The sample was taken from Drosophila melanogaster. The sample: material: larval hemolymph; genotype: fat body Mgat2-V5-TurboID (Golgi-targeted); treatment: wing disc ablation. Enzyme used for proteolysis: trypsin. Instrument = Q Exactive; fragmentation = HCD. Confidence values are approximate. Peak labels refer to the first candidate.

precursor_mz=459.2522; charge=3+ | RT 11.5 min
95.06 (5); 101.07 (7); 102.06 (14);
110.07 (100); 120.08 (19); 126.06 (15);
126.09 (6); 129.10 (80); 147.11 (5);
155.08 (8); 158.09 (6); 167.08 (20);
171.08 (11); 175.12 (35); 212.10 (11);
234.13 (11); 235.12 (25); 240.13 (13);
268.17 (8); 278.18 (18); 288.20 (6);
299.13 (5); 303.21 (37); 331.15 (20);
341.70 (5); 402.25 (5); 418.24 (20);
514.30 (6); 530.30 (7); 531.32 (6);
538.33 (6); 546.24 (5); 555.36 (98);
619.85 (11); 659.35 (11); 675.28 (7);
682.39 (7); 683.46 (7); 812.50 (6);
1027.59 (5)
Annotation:
ion	m/z
y1+ +R	175.12
y2+ +L	288.20
y5+ +PGL	555.36
y5++	278.18
y7+ +EK	812.50
y9+ +SQ	1027.59
y9++	514.30
y11++ +PN	619.85
b2+ +HP	235.12
y1-NH3+	158.09
y5-NH3+	538.33
b3-H2O+	331.15
b5-H2O+	546.24
b6-H2O+	675.28
PG internal	155.08
PN internal	212.10
PGL internal	268.17
PNS internal	299.13
imm(Q)	101.07
imm(E)	102.06
imm(H)	110.07
Best match: HPNSQEKPGLLR [99%]
Mods: none | Chemical formula: C59H98N20O18 | Theoretical neutral mass: 1374.7368 Da | Intensity explained: 58% | Backbone bonds with an ion: 7 of 11 | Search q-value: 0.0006 | From protein: Cathepsin D (cathD, Q7K485) | Organism: Drosophila melanogaster